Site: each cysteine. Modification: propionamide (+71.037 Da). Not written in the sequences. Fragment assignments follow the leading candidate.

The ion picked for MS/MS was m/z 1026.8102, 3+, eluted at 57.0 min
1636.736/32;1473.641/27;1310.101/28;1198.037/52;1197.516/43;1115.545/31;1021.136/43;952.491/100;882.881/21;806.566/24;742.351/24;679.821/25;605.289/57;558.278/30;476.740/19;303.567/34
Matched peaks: [(605.289, "y5"), (742.351, "y6"), (952.491, "y8"), (476.740, "y8++"), (1115.545, "y9"), (558.278, "y9++"), (679.821, "y11++"), (1473.641, "y12"), (1636.736, "y13"), (1197.516, "y20++"), (1310.101, "y22++"), (1021.136, "prec-NH3+++")]
Ranked matches:
  WTTAPKPTMADELYDQDYPIHSVEDR - 0.90
Molecular formula: C136H200N34O46S
Monoisotopic mass: 3077.4077 Da
Explained intensity: 78%
Observed mass: 3077.409 Da
Residues the ladder does not order: W1-A4, P5-K6, P7-L13, Q16-D17, P19-I20, S22-R26

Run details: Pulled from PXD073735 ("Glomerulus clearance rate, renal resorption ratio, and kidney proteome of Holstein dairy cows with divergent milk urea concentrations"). Sample species: Bos taurus. The sample: strain: German Holstein; material: kidney cortex and medulla; medium: total mixed ration, 15% crude protein. Peptides were produced with trypsin as the protease. MS/MS acquired on Q Exactive HF.